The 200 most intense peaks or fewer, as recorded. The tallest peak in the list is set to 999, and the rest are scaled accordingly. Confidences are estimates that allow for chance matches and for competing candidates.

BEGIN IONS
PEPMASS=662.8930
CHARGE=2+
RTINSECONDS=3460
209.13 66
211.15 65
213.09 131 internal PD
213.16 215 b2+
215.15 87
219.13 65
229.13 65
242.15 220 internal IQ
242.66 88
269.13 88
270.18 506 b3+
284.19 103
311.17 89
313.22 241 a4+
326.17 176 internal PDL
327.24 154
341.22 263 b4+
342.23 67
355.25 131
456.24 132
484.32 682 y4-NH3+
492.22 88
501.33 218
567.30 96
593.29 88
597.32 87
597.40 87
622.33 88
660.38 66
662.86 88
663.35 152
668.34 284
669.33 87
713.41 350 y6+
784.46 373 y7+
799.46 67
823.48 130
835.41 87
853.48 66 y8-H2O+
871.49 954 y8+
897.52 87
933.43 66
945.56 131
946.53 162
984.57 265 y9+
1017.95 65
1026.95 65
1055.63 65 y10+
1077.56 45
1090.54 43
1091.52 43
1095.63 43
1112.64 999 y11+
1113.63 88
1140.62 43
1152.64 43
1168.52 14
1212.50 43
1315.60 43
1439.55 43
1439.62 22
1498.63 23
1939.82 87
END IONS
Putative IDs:
  VLGAISAPDLIQK	very high
Modifications: none
Molecular formula: C60H105N15O18
Calculated mass: 1323.7762 Da
Precursor mass error: -3.6 ppm
Share of listed intensity explained: 57%
Cleavages seen: 6 of 12
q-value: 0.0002
Measured neutral mass: 1323.771 Da
Order taken from the database: V1-L2, P8-K13

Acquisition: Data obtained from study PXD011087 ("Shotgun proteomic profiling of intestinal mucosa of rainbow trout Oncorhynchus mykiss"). The sample was sourced from Oncorhynchus mykiss. Conditions of this sample: material: posterior intestinal mucosa; treatment: Yersinia ruckeri biotype 2 (A7959-11) bath exposure; time: 3 days post exposure; extract: FASP tryptic digest. enzyme=trypsin. Acquisition instrument: TripleTOF 5600.